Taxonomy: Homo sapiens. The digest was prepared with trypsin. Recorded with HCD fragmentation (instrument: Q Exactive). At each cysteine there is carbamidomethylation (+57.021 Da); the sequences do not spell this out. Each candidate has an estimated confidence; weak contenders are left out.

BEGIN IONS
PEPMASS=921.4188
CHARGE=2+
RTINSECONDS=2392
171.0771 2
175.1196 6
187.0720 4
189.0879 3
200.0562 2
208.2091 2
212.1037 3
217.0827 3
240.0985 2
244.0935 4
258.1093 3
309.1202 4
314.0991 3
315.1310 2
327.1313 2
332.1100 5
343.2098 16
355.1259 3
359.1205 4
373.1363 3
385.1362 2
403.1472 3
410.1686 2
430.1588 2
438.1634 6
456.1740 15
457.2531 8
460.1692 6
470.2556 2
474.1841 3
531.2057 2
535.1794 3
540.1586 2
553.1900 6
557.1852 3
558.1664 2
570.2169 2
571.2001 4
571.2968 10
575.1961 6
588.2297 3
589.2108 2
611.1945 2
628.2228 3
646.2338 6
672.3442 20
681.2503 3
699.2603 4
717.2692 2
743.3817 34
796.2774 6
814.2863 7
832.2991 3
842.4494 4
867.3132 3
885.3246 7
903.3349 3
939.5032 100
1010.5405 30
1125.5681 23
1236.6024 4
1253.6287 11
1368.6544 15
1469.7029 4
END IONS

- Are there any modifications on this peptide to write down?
  Yes, the peptide has deamidation on N4.

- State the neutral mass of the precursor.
  1840.823 Da, calculated as (m/z − 1.00728) × 2.

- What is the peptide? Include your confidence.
  1) EGAN(deam)TDQDAPVATNNPAR, probability 99%

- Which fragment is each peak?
  y(1) (175.1196), b(2) (187.0720), internal N(deam)T-28 (189.0879), internal NP (212.1037), internal N(deam)T (217.0827), b(3)-18 (240.0985), internal DQ (244.0935), b(3) (258.1093), internal N(deam)TD-18 (314.0991), internal QDA (315.1310), internal N(deam)TD (332.1100), y(3) (343.2098), b(4)-18 (355.1259), internal DQD (359.1205), b(4) (373.1363), internal AN(deam)TD (403.1472), internal DQDA (430.1588), b(5)-18 (456.1740), y(4) (457.2531), internal N(deam)TDQ (460.1692), y(9)^2+ (470.2556), b(5) (474.1841), b(6)-18 (571.2001), y(5) (571.2968), b(6) (589.2108), y(6) (672.3442), b(7)-18 (699.2603), b(7) (717.2692), y(7) (743.3817), b(8)-18 (814.2863), b(8) (832.2991), y(8) (842.4494), b(9)-18 (885.3246), b(9) (903.3349), y(9) (939.5032), y(10) (1010.5405), y(11) (1125.5681), y(12)-17 (1236.6024), y(12) (1253.6287), y(13) (1368.6544), y(14) (1469.7029)

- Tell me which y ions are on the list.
  y1, y3, y4, y5, y6, y7, y8, y9, y10, y11, y12, y13 and y14.